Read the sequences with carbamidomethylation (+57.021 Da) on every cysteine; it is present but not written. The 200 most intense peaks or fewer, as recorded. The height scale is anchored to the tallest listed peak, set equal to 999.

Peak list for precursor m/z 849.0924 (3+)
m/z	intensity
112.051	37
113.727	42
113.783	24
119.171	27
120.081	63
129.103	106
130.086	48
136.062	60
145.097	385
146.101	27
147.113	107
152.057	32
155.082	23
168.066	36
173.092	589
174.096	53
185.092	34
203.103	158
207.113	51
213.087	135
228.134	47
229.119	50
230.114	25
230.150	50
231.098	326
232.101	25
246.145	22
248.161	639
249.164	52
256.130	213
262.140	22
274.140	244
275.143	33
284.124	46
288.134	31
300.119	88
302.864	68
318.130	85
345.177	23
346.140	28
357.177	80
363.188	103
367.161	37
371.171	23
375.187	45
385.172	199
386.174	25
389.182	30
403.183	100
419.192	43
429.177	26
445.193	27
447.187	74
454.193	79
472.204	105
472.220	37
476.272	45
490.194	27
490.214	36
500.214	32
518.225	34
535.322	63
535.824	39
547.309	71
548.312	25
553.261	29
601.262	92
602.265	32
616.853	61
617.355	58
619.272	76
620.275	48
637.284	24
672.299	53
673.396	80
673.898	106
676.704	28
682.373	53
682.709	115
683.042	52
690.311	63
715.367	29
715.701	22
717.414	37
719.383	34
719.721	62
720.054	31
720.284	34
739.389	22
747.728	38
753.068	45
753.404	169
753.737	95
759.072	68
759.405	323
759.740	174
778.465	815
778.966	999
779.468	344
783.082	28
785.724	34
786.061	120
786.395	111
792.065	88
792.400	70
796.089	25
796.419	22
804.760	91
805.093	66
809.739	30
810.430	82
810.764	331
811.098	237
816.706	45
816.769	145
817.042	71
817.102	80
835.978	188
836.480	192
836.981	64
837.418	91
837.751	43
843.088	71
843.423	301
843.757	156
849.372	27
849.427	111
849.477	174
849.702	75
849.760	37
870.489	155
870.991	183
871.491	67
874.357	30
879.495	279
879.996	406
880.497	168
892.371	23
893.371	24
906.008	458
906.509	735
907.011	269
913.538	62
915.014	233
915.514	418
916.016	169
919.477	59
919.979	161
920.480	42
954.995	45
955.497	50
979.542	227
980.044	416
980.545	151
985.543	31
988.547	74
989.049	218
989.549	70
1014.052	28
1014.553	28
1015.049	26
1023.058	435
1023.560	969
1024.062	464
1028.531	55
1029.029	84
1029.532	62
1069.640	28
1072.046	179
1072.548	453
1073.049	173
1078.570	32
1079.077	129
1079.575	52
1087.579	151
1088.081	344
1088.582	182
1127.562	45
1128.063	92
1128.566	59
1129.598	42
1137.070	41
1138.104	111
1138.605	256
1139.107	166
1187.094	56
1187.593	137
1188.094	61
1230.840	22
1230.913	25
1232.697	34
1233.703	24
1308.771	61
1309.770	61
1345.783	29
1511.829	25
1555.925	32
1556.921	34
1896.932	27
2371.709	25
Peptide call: TATESFAS(ph)DPILYRPVAVALDTK, 99%
Modifications: phosphorylation on S8 | Molecular formula: C111H178N27O39P | Calculated mass: 2544.2513 Da | Explained intensity: 64% | Bond coverage: 18 of 22 | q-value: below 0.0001 | Protein's organism: Homo sapiens
Fragment annotation:
y1 147.113
y2 248.161
y3 363.188
y4 476.272
y5 547.309
y7 717.414
y9 913.538
y10 1069.640
y10(2+) 535.322
y11 1232.697
y11(2+) 616.853
y12 1345.783
y12(2+) 673.396
y14 1555.925
y14(2+) 778.465
y15(2+) 835.978
y16(2+) 919.477
y17(2+) 954.995
y18(2+) 1028.531
y19(2+) 1072.046
y21(2+) 1187.094
b2 173.092
b3 274.140
b4 403.183
b5 490.214
b6 637.284
y1-18 129.103
y1-17 130.086
y2-18 230.150
y3-18 345.177
y16-98(2+) 870.489
y17-98(2+) 906.008
y18-98(2+) 979.542
y19-98(2+) 1023.058
y20-98(2+) 1087.579
y20-18(2+) 1127.562
y20-17(2+) 1128.063
y21-98(2+) 1138.104
b2-18 155.082
b3-18 256.130
b4-18 385.172
b5-18 472.204
b6-18 619.272
b7-18 690.311
b9-98 892.371
a2 145.097
a3 246.145
a4 375.187
precursor-18(3+) 843.088
precursor-17(3+) 843.423
int(TES-18) 300.119
int(TES) 318.130
imm F 120.081
a2 iso1 146.101
b2 iso1 174.096
y2 iso1 249.164
b3 iso1 275.143
b4-18 iso1 386.174
y10(2+) iso1 535.824
y5 iso1 548.312
y11(2+) iso1 617.355
b6-18 iso1 620.275
y12(2+) iso1 673.898
y14(2+) iso1 778.966
y14(2+) iso2 779.468
y15(2+) iso1 836.480
y15(2+) iso2 836.981
precursor-17(3+) iso1 843.757
y16-98(2+) iso1 870.991
y16-98(2+) iso2 871.491
b9-98 iso1 893.371
y17-98(2+) iso1 906.509
y17-98(2+) iso2 907.011
y17(2+) iso1 955.497
y18-98(2+) iso1 980.044
y18-98(2+) iso2 980.545
y19-98(2+) iso1 1023.560
y19-98(2+) iso2 1024.062
y18(2+) iso1 1029.029
y18(2+) iso2 1029.532
y19(2+) iso1 1072.548
y19(2+) iso2 1073.049
y20-98(2+) iso1 1088.081
y20-98(2+) iso2 1088.582
y20-17(2+) iso1 1128.566
y21-98(2+) iso1 1138.605
y21-98(2+) iso2 1139.107
y21(2+) iso1 1187.593
y21(2+) iso2 1188.094
y11 iso1 1233.703
y14 iso1 1556.921

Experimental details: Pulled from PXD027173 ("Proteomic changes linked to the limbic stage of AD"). Species of origin: Homo sapiens. Experimental condition: material: brain tissue, entorhinal cortex; clinical group: Alzheimer's disease (Braak stage III-IV); extract: Fe(III)-IMAC phosphopeptide enrichment. Enzyme used for proteolysis: trypsin. Acquired on Q Exactive HF with HCD.